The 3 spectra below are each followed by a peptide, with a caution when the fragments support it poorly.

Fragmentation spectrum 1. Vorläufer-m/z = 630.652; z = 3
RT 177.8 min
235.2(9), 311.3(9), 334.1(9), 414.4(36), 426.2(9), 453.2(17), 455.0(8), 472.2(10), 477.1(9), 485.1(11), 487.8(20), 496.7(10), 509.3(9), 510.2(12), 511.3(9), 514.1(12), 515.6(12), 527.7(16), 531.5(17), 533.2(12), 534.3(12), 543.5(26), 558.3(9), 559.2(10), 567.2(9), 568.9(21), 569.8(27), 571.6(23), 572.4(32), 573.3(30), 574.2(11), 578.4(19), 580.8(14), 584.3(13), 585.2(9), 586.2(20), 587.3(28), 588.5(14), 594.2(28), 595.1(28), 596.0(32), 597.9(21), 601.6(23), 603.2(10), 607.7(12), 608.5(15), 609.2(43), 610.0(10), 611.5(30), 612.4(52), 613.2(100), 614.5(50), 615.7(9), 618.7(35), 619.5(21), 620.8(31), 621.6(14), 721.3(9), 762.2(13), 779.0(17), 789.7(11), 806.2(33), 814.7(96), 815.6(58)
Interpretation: no reliable match

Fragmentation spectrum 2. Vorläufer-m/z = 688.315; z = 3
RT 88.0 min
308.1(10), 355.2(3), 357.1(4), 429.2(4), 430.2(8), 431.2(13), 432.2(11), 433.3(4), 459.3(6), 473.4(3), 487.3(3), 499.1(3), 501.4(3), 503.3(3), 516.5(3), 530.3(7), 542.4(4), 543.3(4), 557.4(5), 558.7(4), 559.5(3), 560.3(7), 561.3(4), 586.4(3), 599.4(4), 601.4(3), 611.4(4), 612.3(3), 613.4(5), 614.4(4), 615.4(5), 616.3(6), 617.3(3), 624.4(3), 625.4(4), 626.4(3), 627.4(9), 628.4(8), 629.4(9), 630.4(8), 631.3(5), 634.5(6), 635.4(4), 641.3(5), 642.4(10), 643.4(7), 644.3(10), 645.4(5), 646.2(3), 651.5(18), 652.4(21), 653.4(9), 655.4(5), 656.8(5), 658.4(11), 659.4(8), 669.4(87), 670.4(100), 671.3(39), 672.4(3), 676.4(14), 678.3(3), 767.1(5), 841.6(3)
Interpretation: YTDYDSNSEEALPASGKSK at M+1 [35%] or something unlisted [65%]
Explained peaks:
308.1(10) <?>, 355.2(3) <?>, 357.1(4) <?>, 429.2(4) <?>, 430.2(8) <y9(2+) or b7(2+)>, 431.2(13) <?>, 432.2(11) <?>, 433.3(4) <?>, 459.3(6) <?>, 473.4(3) <?>, 487.3(3) <?>, 499.1(3) <?>, 501.4(3) <?>, 503.3(3) <?>, 516.5(3) <?>, 530.3(7) <?>, 542.4(4) <?>, 543.3(4) <?>, 557.4(5) <?>, 558.7(4) <?>, 559.5(3) <?>, 560.3(7) <?>, 561.3(4) <?>, 586.4(3) <?>, 599.4(4) <?>, 601.4(3) <?>, 611.4(4) <?>, 612.3(3) <?>, 613.4(5) <?>, 614.4(4) <?>, 615.4(5) <?>, 616.3(6) <?>, 617.3(3) <?>, 624.4(3) <?>, 625.4(4) <?>, 626.4(3) <?>, 627.4(9) <?>, 628.4(8) <?>, 629.4(9) <b11-18(2+)>, 630.4(8) <?>, 631.3(5) <?>, 634.5(6) <?>, 635.4(4) <?>, 641.3(5) <?>, 642.4(10) <?>, 643.4(7) <?>, 644.3(10) <?>, 645.4(5) <?>, 646.2(3) <?>, 651.5(18) <?>, 652.4(21) <?>, 653.4(9) <?>, 655.4(5) <?>, 656.8(5) <?>, 658.4(11) <b5>, 659.4(8) <?>, 669.4(87) <?>, 670.4(100) <?>, 671.3(39) <?>, 672.4(3) <?>, 676.4(14) <?>, 678.3(3) <?>, 767.1(5) <?>, 841.6(3) <?>

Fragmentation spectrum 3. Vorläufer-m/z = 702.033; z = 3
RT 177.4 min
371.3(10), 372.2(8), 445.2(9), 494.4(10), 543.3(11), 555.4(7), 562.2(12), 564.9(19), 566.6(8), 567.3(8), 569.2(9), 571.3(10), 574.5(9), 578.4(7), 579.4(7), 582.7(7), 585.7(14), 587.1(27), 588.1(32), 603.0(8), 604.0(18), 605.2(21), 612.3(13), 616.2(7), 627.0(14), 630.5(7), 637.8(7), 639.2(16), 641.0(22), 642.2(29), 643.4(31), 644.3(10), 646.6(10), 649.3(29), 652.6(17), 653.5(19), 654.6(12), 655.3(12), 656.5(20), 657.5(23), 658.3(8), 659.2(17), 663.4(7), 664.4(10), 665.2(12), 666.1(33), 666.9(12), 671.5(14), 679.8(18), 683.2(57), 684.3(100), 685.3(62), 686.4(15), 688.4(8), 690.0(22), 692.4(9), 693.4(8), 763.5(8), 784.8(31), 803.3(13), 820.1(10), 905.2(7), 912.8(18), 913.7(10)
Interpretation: not identified

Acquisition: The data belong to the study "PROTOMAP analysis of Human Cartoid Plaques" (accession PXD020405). Origin (species): Homo sapiens. Digestion was done with trypsin. How were the ions fragmented? By CID. Low-resolution MS/MS; allow 0.5 m/z on fragment masses.